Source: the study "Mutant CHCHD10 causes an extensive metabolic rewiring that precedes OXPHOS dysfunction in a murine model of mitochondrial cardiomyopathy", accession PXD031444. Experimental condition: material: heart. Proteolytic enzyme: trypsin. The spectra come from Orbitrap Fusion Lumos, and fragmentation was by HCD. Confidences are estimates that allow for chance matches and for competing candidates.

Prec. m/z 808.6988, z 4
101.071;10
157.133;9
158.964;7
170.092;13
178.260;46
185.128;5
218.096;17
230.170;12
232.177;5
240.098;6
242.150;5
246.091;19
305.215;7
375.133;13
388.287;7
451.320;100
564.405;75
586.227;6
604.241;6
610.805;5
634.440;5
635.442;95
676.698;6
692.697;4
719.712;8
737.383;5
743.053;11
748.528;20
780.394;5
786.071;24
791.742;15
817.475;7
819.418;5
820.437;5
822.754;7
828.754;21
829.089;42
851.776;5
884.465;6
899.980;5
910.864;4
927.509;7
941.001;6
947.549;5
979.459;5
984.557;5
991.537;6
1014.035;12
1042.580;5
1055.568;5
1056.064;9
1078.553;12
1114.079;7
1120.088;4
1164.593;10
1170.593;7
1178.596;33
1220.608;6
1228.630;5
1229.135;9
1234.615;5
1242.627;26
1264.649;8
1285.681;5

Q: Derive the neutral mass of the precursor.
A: Multiplying (m/z − 1.00728) by 4 gives a neutral mass of 3230.766 Da.

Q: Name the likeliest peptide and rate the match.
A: NMEQTIK[TMTpro]DLQHRLDEAEQIALK[TMTpro]
Assignment confidence: confident

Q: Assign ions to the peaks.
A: immonium Q = 101.07, int(IA-CO) = 157.13, int(IA) = 185.13, a(2) = 218.10, int(LQ) = 242.15, b(2) = 246.09, tag ion = 305.22, b(3) = 375.13, y(1) = 451.32, y(2) = 564.41, b(5)-H2O = 586.23, b(5) = 604.24, y(3) = 635.44, b(16)^3 = 743.05, y(4) = 748.53, b(17)^3 = 786.07, b(18)^3 = 828.75, b(18)^3 isotope = 829.09, b(12)^2 = 899.98, y(14)^2 = 984.56, b(14)^2 = 1014.04, b(15)^2 = 1078.55, b(16)^2 = 1114.08, b(17)^2 = 1178.60, b(18)^2 = 1242.63, b(8) = 1264.65